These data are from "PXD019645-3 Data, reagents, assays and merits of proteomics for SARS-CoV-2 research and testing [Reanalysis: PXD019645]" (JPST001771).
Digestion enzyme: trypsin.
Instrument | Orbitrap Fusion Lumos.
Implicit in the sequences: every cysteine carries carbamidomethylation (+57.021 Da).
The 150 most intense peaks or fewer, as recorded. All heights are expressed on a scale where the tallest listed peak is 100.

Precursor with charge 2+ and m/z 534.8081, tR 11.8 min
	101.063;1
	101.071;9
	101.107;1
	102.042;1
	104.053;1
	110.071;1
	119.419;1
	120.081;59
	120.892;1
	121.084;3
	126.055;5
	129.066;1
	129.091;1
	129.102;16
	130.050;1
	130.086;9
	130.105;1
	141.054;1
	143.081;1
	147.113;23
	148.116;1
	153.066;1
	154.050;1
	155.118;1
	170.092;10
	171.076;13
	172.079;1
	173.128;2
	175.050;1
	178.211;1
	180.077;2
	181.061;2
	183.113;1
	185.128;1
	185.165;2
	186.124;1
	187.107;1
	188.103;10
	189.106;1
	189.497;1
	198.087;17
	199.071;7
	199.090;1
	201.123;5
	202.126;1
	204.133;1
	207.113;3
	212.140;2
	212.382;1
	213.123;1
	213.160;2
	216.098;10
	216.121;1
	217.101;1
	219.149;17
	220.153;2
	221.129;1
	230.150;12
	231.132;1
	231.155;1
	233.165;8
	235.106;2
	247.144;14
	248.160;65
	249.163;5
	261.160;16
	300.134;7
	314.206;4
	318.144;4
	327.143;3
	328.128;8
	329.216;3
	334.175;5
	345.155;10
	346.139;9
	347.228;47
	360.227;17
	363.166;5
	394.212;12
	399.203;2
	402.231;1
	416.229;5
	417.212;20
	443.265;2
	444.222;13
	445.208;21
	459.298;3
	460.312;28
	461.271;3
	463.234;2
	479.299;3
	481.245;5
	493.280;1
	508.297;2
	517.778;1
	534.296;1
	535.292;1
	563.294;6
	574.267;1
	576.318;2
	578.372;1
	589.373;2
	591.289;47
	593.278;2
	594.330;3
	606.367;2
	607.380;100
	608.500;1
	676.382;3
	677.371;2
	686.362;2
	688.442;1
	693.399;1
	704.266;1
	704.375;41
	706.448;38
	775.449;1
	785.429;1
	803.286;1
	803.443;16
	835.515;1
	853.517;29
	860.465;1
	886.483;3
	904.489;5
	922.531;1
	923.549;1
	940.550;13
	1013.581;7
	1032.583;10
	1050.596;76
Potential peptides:
* QSFVFIVTK | 0.99
Monoisotopic mass: 1067.6015 Da
Precursor error: +0.1 ppm
Matched intensity: 77%
Cleavages seen: 8 of 8
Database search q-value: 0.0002
Identified fragments:
- y5, 607.38
- y2, 248.16
- imm(F), 120.08
- b5-H2O, 591.29
- y3, 347.23
- b6-H2O, 704.38
- y6, 706.45
- y7, 853.52
- y4, 460.31
- y1, 147.11
- b4-NH3, 445.21
- b2-H2O, 198.09
- VFI internal, 360.23
- FV-CO internal, 219.15
- y1-H2O, 129.10
- FI internal, 261.16
- b7-H2O, 803.44
- FV internal, 247.14
- y8, 940.55
- b4-H2O, 444.22
- FVF internal, 394.21
- y2-H2O, 230.15
- b2, 216.10
- a2, 188.10
- b3-H2O, 345.16
- b3-NH3, 346.14
- a1, 101.07
- y1-NH3, 130.09
- FI-CO internal, 233.17
- b2-NH3, 199.07
- y2 iso1, 249.16
- b3, 363.17
- VT internal, 201.12
- SFV internal, 334.18
- SFVF internal, 481.25
- b8-H2O, 904.49
- IVT internal, 314.21
- SF-CO internal, 207.11
- imm(F) iso1, 121.08
- VFIV internal, 459.30
- y3-H2O, 329.22
- SF internal, 235.11
- y5-H2O, 589.37
- IV internal, 213.16
- IV-CO internal, 185.17
- FV-CO internal iso1, 220.15
- VT-CO internal, 173.13
- y8-H2O, 922.53
- imm(K), 101.11
- y2-NH3, 231.13
- y1-H2O iso1, 130.11
- y2-H2O iso1, 231.16
- y6-H2O, 688.44
- b2-H2O iso1, 199.09
- b2 iso1, 217.10
- y1 iso1, 148.12
- a2 iso1, 189.11
- VT-H2O internal, 183.11
- VT internal iso1, 202.13